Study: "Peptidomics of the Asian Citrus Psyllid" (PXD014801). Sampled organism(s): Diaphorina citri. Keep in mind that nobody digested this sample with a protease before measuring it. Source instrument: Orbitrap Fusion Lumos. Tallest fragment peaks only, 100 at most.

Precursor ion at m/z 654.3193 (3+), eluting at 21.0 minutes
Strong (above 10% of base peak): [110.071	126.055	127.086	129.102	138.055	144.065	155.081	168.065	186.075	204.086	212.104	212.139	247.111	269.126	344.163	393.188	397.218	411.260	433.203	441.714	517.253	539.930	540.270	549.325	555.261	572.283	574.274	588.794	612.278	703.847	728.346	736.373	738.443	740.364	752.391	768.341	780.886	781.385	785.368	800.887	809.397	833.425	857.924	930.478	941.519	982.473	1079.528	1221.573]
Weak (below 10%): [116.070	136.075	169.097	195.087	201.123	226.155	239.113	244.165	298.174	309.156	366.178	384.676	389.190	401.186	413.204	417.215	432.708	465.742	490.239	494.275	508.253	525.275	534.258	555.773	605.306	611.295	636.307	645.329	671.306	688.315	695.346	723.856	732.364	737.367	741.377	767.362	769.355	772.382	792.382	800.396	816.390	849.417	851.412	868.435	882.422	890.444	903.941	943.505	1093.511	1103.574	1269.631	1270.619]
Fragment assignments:
- 247.111: y2
- 344.163: y3
- 401.186: y4
- 555.261: y6
- 612.278: y7
- 868.435: y9
- 982.473: y10
- 1079.528: y11
- 540.270: y11++
- 588.794: y12++
- 903.941: y19++
- 155.081: b2
- 389.190: b4
- 517.253: b5
- 574.274: b6
- 728.346: b8
- 785.368: b9
- 393.188: b9++
- 882.422: b10
- 441.714: b10++
- 490.239: b11++
- 1093.511: b12
- 1221.573: b13
- 611.295: b13++
- 703.847: b15++
- 780.886: b17++
- 809.397: b18++
- 857.924: b19++
- 851.412: y9-NH3
- 767.362: b9-H2O
- 768.341: b9-NH3
- 384.676: b9-NH3++
- 432.708: b10-H2O++
- 433.203: b10-NH3++
- 772.382: b17-NH3++
- 800.396: b18-H2O++
- 800.887: b18-NH3++
- 849.417: b19-NH3++
- 127.086: a2
- 212.104: internal-PN
- 269.126: internal-GPGG
- 309.156: internal-PPN
- 366.178: internal-GPPN
- 525.275: internal-PNQKG
- 110.071: imm. H
- 781.385: b17++ iso1
Rank 1: GPPHQGPGGPPNQKGPGGPPM (confidence 99%)
Elemental formula: C85H129N27O25S
Precursor error: -0.7 ppm
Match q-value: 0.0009
Source protein: Proline-rich protein 2-like (LOC103511948, A0A1S3D766)
Protein positions: 28-48
Protein's organism: Diaphorina citri
Precursor neutral mass: 1959.936 Da